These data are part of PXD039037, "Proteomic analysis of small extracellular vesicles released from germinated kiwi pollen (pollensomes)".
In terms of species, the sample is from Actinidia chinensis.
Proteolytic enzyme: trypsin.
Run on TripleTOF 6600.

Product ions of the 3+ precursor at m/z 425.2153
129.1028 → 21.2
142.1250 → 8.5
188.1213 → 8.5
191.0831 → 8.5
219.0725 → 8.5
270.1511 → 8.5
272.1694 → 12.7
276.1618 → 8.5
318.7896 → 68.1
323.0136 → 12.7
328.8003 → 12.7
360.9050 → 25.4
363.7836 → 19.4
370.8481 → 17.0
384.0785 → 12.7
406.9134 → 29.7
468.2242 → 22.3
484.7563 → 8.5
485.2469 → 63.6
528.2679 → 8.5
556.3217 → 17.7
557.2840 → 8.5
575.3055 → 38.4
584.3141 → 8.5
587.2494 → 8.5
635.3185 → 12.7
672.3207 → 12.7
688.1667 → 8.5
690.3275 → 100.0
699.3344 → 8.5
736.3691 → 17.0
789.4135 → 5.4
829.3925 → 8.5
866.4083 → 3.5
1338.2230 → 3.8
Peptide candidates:
* KQNNVDEAVEK (0.90)
PTMs: none
Elemental formula: C52H88N16O21
Theoretical neutral mass: 1272.6310 Da
Precursor error: -5.4 ppm
Intensity explained: 47%
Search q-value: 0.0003
Order taken from the database: K1-N4, E7-K11
Matched peaks: y1-H2O 129.10, b4-NH3 468.22, b4 485.25, a5 556.32, y5-H2O 557.28, y5 575.31, b5 584.31, y6-H2O 672.32, y6 690.33, b6 699.33, y7 789.41